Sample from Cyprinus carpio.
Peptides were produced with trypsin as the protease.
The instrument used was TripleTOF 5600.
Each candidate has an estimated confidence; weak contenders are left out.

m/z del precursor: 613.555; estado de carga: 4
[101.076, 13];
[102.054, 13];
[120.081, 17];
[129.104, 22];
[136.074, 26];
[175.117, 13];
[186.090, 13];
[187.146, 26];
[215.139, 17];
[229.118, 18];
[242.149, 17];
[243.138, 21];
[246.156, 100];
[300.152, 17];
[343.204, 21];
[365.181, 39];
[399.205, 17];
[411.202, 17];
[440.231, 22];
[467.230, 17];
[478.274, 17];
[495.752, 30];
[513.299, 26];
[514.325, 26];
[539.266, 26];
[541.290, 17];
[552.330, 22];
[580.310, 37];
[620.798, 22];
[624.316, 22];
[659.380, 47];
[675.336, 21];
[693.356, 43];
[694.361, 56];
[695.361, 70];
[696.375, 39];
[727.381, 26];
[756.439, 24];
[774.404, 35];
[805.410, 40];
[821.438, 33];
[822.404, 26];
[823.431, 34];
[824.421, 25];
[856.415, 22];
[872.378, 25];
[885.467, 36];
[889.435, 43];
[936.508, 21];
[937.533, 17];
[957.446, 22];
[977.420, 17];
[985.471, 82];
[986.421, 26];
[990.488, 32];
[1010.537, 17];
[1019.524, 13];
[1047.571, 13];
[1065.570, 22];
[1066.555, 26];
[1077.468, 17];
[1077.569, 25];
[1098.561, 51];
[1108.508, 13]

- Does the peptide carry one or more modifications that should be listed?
  Modifications to report: none.

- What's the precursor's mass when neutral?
  The value is 2450.191 Da, the product of (m/z − 1.00728) and 4.

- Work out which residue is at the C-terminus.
  R, arginine.

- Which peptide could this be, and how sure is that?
  LTDHIFEEILYSTDDGLKDAR
P(correct): 99%

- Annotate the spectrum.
  175.117 is y1, 246.156 is y2, 659.380 is y6, 774.404 is y7, 889.435 is y8, 990.488 is y9, 495.752 is y9++, 539.266 is y10++, 620.798 is y11++, 215.139 is b2, 467.230 is b4, 580.310 is b5, 727.381 is b6, 856.415 is b7, 985.471 is b8, 1098.561 is b9, 187.146 is a2, 102.054 is immonium E, 120.081 is immonium F, 136.074 is immonium Y

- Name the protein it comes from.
  Uncharacterized protein LOC122145494 (LOC122145494, A0A9Q9Y8J2), residues 904 to 924; the same sequence is also encoded elsewhere (other genes: 1).